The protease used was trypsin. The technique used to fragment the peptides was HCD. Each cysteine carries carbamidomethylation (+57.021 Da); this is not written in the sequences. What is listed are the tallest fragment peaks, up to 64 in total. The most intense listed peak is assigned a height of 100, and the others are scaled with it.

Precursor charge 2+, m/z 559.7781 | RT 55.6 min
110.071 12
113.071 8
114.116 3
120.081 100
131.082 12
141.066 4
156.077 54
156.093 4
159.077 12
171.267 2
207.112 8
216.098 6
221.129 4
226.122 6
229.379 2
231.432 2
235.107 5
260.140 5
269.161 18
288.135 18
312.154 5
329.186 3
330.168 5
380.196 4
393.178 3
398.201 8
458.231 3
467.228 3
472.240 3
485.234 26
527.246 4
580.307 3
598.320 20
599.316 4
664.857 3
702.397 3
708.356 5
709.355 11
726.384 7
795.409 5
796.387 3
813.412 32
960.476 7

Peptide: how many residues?
Its length is 10 residues.

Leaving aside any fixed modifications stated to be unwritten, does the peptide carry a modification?
No.

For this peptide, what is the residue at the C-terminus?
H = histidine.

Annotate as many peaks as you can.
156.077: y1 +H; 269.161: y2 +L; 398.201: y3 +E; 485.234: y4 +S; 598.320: y5 +L; 726.384: y6 +Q; 813.412: y7 +S; 960.476: y8 +F; 159.077: b2 +GT; 393.178: b4 +FS; 380.196: y3-H2O; 467.228: y4-H2O; 580.307: y5-H2O; 709.355: y6-NH3; 796.387: y7-NH3; 141.066: b2-H2O; 288.135: b3-H2O; 131.082: a2; 207.112: int(FS-CO); 216.098: int(SQ); 235.107: int(FS); 312.154: int(LSE-H2O); 330.168: int(LSE); 110.071: imm(H); 120.081: imm(F)

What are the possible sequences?
GTFSQLSELH - confident